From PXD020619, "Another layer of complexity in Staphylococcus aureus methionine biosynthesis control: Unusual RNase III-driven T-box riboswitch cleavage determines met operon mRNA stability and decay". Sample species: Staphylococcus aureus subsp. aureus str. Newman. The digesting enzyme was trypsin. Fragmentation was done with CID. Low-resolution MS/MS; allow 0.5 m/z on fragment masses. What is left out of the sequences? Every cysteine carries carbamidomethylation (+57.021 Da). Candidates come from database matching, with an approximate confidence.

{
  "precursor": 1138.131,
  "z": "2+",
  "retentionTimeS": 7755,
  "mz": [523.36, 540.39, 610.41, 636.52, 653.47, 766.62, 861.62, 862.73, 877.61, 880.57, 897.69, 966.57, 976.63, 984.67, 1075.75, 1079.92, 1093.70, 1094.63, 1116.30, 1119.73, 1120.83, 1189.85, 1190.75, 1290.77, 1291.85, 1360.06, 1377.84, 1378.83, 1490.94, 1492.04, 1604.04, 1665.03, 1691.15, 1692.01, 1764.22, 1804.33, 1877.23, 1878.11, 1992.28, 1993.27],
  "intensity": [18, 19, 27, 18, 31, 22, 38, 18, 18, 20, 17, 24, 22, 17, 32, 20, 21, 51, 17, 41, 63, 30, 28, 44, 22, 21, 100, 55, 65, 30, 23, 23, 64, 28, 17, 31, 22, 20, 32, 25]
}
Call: DATALISLLSTNVDK[+8.0142]DVIDAGK[+8.0142] - 0.90
Mods: a heavy SILAC label on K15 and a heavy SILAC label on K22; Chemical formula: C85[13C]12H167N21[15N]4O36; Calculated monoisotopic mass: 2274.2290 Da; Backbone bonds with an ion: 11 of 21; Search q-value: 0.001
Peak labels: 1377.84 y13, 1490.94 y14, 1691.15 y16, 1378.83 y13 13C, 1290.77 y12, 861.62 y8, 1075.75 y10, 1804.33 y17, 1492.04 y14 13C, 1189.85 y11, 1692.01 y16 13C, 610.41 y6, 1604.04 y15, 976.63 y9, 1291.85 y12 13C, 880.57 b9-H2O, 862.73 y8 13C